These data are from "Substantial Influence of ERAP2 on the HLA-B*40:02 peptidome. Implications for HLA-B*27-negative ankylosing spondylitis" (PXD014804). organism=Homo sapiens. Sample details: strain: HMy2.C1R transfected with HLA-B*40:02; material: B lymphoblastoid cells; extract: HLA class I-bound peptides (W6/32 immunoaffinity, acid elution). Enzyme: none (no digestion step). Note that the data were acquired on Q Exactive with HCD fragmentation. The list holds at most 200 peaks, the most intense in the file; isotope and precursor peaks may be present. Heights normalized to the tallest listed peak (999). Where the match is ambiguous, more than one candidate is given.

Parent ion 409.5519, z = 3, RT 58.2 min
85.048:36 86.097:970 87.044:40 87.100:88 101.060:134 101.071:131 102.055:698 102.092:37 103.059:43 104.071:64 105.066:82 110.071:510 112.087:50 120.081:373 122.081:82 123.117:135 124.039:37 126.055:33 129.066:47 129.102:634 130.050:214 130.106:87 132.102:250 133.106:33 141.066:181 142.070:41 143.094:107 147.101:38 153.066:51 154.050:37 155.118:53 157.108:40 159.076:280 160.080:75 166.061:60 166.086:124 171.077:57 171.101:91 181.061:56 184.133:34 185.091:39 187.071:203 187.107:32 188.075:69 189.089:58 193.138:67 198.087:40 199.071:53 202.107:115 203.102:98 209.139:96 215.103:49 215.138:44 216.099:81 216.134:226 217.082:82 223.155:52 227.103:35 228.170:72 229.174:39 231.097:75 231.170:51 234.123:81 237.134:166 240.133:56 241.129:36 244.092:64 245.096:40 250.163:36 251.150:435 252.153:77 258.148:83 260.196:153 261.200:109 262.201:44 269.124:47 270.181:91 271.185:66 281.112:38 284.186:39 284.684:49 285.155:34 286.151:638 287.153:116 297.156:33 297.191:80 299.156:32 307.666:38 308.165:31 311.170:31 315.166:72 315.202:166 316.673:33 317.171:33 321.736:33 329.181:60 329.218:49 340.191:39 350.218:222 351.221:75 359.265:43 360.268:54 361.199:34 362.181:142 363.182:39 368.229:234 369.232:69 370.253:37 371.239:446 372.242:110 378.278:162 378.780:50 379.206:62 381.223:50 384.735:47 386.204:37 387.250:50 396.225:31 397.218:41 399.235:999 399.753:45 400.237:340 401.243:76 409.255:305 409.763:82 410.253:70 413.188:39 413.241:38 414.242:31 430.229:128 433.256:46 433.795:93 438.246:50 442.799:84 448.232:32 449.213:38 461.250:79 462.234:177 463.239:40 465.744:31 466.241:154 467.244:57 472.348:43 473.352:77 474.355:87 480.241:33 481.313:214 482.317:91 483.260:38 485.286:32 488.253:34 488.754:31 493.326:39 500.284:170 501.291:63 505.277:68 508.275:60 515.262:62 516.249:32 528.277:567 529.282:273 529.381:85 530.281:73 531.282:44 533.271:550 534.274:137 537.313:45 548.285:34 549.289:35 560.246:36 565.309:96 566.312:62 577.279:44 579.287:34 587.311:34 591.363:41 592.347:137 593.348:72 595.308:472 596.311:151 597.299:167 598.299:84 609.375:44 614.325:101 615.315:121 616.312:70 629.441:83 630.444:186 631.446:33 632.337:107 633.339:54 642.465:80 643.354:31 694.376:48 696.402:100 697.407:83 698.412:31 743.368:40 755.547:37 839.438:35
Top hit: KEFGAVSKVDF (90%)
Monoisotopic mass: 1225.6343 Da; Bonds covered: 7 of 10; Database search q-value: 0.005; Source protein: U3 small nucleolar RNA-associated protein 15 homolog (UTP15, Q8TED0); Residues: 36-46; Residues the ladder does not order: K1-E2, F3-G4, K8-V9
Interpreted peaks: 166.086 -> y1; 281.112 -> y2; 508.275 -> y4; 595.308 -> y5; 694.376 -> y6; 258.148 -> b2; 462.234 -> b4; 533.271 -> b5; 632.337 -> b6; 316.673 -> b6(2+); 240.133 -> b2-H2O; 515.262 -> b5-H2O; 516.249 -> b5-NH3; 614.325 -> b6-H2O; 615.315 -> b6-NH3; 307.666 -> b6-H2O(2+); 505.277 -> a5; 102.055 -> Imm-E; 120.081 -> Imm-F; 103.059 -> Imm-E M+1; 308.165 -> b6-H2O(2+) M+1; 463.239 -> b4 M+1; 534.274 -> b5 M+1; 596.311 -> y5 M+1; 633.339 -> b6 M+1
Further peaks fit a co-eluting peptide: RELESQLHVL [z=3] - 132.102 -> y1; 231.170 -> y2; 286.151 -> b2; 368.229 -> y3; 399.235 -> b3; 481.313 -> y4; 528.277 -> b4; 609.375 -> y5; 696.402 -> y6; 743.368 -> b6